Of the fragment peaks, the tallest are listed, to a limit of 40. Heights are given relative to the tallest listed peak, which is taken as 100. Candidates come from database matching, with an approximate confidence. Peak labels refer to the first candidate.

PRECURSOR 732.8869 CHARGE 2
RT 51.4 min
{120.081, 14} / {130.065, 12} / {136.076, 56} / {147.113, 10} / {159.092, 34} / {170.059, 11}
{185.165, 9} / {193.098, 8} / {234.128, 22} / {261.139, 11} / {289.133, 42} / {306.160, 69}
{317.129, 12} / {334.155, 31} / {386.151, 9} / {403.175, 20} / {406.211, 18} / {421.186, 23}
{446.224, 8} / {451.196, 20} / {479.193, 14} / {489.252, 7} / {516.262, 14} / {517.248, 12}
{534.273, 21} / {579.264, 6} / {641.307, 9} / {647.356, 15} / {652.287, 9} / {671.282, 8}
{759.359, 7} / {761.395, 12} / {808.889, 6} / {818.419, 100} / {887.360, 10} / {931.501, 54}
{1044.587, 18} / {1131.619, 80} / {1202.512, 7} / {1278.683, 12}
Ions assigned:
- 818.419: b(7)
- 1131.619: y(10)
- 306.160: a(2)
- 931.501: b(8)
- 159.092: imm(W)
- 334.155: b(2)
- 421.186: b(3)
- 534.273: b(4)
- 403.175: b(3)-H2O
- 1044.587: y(9)
- 406.211: y(3)
- 647.356: b(5)
- 516.262: b(4)-H2O
- 120.081: imm(F)
- 761.395: y(6)
- 1278.683: y(11)
- 517.248: y(4)-NH3
- 147.113: y(1)
Suggested sequence: WFSLIGNLQC[Carbamidomethyl]VK
Posterior probability: 0.99
Also possible: none found
Formula: C68H105N17O17S
Theoretical neutral mass: 1463.7595 Da
Share of listed intensity explained: 65%
Cleavages seen: 10 of 11
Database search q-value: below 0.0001
Protein: Prolyl-tRNA synthetase (NEZAVI_LOCUS3256, A0A9P0H018)
Taxon: Nezara viridula
Observed mass: 1463.759 Da

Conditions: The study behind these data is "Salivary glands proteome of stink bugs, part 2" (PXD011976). The sample was obtained from Nezara viridula. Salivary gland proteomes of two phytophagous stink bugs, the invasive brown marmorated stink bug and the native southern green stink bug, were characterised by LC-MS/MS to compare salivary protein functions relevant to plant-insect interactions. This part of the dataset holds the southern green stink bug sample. Experimental condition: material: salivary glands; sex and stage: mature female; extract: soluble protein extract, trypsin digest. Enzyme used for proteolysis: trypsin. Acquired on Q Exactive Plus.